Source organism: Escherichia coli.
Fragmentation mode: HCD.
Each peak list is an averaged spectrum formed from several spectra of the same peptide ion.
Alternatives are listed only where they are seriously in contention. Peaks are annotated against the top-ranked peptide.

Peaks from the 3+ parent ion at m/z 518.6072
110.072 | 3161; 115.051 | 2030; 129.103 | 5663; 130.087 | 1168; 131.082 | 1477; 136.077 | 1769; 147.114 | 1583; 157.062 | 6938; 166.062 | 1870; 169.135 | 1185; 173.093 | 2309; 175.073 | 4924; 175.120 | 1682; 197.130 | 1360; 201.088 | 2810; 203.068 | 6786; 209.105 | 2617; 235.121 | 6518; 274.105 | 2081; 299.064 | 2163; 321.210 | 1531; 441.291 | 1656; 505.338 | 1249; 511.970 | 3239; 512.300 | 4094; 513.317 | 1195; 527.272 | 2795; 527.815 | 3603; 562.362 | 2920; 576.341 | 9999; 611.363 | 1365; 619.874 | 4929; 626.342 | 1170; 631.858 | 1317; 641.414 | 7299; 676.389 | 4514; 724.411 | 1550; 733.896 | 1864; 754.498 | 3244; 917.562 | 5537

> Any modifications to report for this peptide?
No, nothing to report.

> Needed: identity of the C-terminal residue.
Residue: lysine (K).

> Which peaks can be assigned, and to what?
147.114 y1, 641.414 y5, 321.210 y5 2+, 754.498 y6, 917.562 y7, 527.815 y8 2+, 576.341 y9 2+, 733.896 y12 2+, 203.068 b2, 274.105 b3, 129.103 y1-H2O, 130.087 y1-NH3, 631.858 y10-H2O 2+, 175.073 a2, 173.093 internal AE-CO, 201.088 internal AE, 235.121 internal PH, 110.072 H immonium, 136.077 Y immonium

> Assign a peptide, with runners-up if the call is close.
SDAEPHYLPQLRK
Reliability: confident

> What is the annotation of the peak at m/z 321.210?
The signal at m/z 321.210 is annotated y5 2+: the last 5 residues (PQLRK), charge 2+.